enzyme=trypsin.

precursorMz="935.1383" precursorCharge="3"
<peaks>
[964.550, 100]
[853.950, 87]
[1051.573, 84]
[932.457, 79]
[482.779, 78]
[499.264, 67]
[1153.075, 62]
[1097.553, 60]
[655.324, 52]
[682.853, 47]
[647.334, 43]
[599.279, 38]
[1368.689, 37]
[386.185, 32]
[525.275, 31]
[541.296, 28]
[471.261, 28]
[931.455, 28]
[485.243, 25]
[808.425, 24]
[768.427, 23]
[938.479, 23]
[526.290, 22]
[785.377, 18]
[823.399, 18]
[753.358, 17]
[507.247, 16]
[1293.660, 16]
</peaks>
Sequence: WQALPMLEQPVAAGEMSPVINPAEPK
Confidence: high
Competing matches: n/a
Monoisotopic mass: 2802.4085 Da
Mass error: -5.5 ppm
Matched intensity: 63%
Bonds covered: 9 of 25
Observed mass: 2802.393 Da
Marked peaks: 964.55: y9 | 853.95: y17^2 | 1051.57: y10 | 482.78: y9^2 | 499.26: b4 | 1153.08: y22^2 | 1097.55: b9 | 647.33: y12-18^2 | 1368.69: y13 | 386.19: b3 | 541.30: y5 | 768.43: y7 | 526.29: y10^2 | 1293.66: b11